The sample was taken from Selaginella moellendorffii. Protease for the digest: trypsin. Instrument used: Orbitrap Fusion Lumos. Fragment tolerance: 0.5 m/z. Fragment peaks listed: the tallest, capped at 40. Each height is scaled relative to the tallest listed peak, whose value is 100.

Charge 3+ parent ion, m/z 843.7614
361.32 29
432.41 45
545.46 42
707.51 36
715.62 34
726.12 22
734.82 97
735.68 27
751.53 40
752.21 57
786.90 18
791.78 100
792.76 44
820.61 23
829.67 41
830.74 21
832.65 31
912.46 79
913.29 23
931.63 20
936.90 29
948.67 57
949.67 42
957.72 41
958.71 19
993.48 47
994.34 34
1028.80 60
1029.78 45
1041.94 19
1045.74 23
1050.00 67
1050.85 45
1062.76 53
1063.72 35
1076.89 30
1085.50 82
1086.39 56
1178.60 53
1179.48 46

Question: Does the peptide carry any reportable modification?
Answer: Yes, this peptide carries oxidation on M4.

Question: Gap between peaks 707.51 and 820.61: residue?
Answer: A gap of 113.10 fits leucine or isoleucine (L/I), residue mass 113.08.

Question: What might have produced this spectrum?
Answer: AFNM[Oxidation]NLLQNPDQVAQNGLLAWR
Assignment confidence: near certain

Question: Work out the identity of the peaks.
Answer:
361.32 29 y2
432.41 45 y3
545.46 42 y4
707.51 36 b6
715.62 34 y6
726.12 22 ?
734.82 97 y13^2+
735.68 27 ?
751.53 40 b13^2+
752.21 57 ?
786.90 18 b14^2+
791.78 100 y14^2+
792.76 44 ?
820.61 23 b7
829.67 41 y7
830.74 21 y7 iso1
832.65 31 ?
912.46 79 y16^2+
913.29 23 ?
931.63 20 b8-NH3
936.90 29 b17^2+
948.67 57 b8
949.67 42 b8 iso1
957.72 41 y8
958.71 19 y8 iso1
993.48 47 b18^2+
994.34 34 ?
1028.80 60 y9
1029.78 45 y9 iso1
1041.94 19 ?
1045.74 23 b9-NH3
1050.00 67 b19^2+
1050.85 45 ?
1062.76 53 b9
1063.72 35 b9 iso1
1076.89 30 ?
1085.50 82 b20^2+
1086.39 56 ?
1178.60 53 ?
1179.48 46 ?

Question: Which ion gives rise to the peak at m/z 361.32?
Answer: mz=361.32; ion=y2; description=the last 2 residues (WR), charge 1+

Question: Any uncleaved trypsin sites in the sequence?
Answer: Count: 0.

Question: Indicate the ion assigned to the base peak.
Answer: What appears at m/z 791.78 is y14^2+, namely the last 14 residues (NPDQVAQNGLLAWR), charge 2+.

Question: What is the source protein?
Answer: Glycoside hydrolase family 19 catalytic domain-containing protein (SELMODRAFT_426710, D8SX89), residues 136 to 157 (other genes whose proteins hold it: 4).